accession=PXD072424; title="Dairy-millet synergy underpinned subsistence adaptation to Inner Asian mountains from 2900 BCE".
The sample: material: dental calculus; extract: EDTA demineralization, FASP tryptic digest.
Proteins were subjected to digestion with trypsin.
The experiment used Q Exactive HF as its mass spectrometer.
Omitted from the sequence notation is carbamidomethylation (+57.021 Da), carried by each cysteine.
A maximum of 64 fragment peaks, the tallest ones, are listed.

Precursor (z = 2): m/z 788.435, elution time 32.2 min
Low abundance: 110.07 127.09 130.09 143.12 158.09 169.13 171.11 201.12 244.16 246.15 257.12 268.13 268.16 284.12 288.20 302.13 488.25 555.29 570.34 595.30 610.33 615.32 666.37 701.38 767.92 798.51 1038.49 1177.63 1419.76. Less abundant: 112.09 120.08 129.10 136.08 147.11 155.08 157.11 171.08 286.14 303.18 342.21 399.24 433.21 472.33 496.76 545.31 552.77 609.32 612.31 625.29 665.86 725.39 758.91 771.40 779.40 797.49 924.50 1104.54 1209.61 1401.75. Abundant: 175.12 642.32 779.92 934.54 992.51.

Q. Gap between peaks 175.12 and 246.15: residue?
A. Spacing 71.03 -> alanine (A), residue mass 71.04.

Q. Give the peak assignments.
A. {"y1 +R": 175.12, "y2 +A": 246.15, "y4 +LL": 472.33, "y7 +PVE": 797.49, "y8 +H": 934.54, "y11 +AGD": 1177.63, "y13 +LE": 1419.76, "b3 +RLE": 399.24, "b6 +AGD": 642.32, "b9^2+ +HPV": 488.25, "b10 +E": 1104.54, "b10^2+": 552.77, "b11^2+ +L": 609.32, "b12^2+ +L": 665.86, "b13 +A": 1401.75, "b13^2+": 701.38, "y1-H2O": 157.11, "y1-NH3": 158.09, "y3-NH3": 342.21, "b6-NH3": 625.29, "p-NH3^2+": 779.92, "immonium H": 110.07, "immonium R-NH3": 112.09}

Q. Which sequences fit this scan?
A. RLEAGDHPVELLAR (99%)